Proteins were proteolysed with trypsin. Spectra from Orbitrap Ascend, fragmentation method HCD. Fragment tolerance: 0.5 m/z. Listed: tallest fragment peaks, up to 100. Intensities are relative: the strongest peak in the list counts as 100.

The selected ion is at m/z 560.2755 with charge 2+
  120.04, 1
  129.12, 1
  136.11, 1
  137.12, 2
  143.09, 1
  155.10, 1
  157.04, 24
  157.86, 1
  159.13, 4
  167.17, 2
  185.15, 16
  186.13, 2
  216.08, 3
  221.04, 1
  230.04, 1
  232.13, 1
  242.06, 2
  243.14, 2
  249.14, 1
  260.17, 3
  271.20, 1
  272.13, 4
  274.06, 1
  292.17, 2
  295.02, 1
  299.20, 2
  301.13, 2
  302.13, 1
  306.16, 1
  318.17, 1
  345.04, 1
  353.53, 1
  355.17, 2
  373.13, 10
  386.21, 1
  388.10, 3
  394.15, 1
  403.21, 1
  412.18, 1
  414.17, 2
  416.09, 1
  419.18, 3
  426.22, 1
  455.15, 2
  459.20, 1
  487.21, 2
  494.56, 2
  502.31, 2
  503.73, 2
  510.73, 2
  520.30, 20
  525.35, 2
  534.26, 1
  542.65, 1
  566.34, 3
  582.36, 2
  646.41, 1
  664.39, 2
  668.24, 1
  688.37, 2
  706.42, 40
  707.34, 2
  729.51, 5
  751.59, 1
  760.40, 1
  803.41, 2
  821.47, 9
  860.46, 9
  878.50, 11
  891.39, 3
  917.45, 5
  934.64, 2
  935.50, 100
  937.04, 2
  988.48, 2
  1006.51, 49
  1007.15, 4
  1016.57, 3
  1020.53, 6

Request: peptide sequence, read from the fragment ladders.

The uncharged mass of the precursor at m/z 560.2755 (2+) is 1118.536 Da.

y ladder from the C-terminus, baseline water + proton = 19.018:
y2 272.13: +253.11 = maybe P + R; order not shown
y3 373.13: +101.00 = T
y4 520.30: +147.17 = F
y5 706.42: +186.12 = W
y6 821.47: +115.05 = D
y7 878.50: +57.03 = G
y8 935.50: +57.00 = G
y9 1006.51: +71.01 = A
Subtracting the last y ion from MH+: 113.03 = L/I

b series, read from the N-terminus, starting from a proton (1.007):
b ion 242.06: +241.05 = maybe K/Q + L/I; order not shown
b ion 414.17: +172.11 = maybe A + T, or D + G; order not shown

Together the steps give LAGGDWFT(253.11 Da), with each open stretch written as its mass. L is written for L/I.

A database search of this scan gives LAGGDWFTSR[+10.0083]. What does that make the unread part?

Gap 253.11 -> SR[+10.0083] (253.141)
Its calculated mass is 1118.538 Da, and the precursor gives 1118.536.

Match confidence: 99%
Matched peaks: a2+ = 157.04, immonium W = 159.13, y1+ or b2+ = 185.15, b3+ = 242.06, y2+ = 272.13, y3-H2O+ = 355.17, y3+ = 373.13, b5+ = 414.17, y4-H2O+ = 502.31, y4+ = 520.30, y5-H2O+ = 688.37, y5+ = 706.42, y5+ isotope = 707.34, b7-H2O+ = 729.51, y6+ = 821.47, y7-H2O+ = 860.46, y7+ = 878.50, y8+ = 935.50, y9+ = 1006.51